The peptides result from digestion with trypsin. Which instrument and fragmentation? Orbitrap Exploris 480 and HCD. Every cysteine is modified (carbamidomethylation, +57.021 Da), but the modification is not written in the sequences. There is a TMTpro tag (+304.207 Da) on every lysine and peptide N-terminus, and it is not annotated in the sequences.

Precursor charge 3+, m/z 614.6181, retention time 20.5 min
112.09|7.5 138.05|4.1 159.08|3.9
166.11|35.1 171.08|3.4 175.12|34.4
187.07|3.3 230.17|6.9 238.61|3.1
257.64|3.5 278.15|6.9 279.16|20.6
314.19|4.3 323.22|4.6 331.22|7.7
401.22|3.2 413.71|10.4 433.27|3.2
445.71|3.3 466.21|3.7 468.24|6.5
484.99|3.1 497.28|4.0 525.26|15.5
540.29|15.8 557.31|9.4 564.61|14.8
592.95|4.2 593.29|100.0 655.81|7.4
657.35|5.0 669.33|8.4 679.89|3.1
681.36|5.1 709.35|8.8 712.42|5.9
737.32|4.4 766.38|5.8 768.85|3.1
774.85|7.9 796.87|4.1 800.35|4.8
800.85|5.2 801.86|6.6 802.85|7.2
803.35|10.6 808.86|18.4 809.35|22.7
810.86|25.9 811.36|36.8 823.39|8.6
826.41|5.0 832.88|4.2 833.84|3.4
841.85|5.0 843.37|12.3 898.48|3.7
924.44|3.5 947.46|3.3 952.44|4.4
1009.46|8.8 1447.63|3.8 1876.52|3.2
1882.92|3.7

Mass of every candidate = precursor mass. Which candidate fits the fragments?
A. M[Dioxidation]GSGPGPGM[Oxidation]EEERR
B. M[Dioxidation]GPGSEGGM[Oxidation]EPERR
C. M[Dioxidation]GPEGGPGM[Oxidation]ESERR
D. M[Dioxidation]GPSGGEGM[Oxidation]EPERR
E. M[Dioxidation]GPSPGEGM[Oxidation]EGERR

Option D, M[Dioxidation]GPSGGEGM[Oxidation]EPERR. The b and y ion matches total 8 for A, 11 for B, 5 for C, 13 for D and 6 for E.

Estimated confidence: fairly high
Fragment annotation: {"112.09": "R-17 immonium", "166.11": "y2^2", "175.12": "y1", "279.16": "y4^2", "314.19": "y2-17", "331.22": "y2", "413.71": "y7-64^2", "445.71": "y7^2", "468.24": "b1", "525.26": "b2", "540.29": "y4-17", "557.31": "y4", "593.29": "precursor-64^3", "669.33": "y5-17", "681.36": "a4", "709.35": "b4", "766.38": "b5", "823.39": "b6", "826.41": "y7-64", "924.44": "a7", "952.44": "b7", "1009.46": "b8", "1447.63": "b12-64"}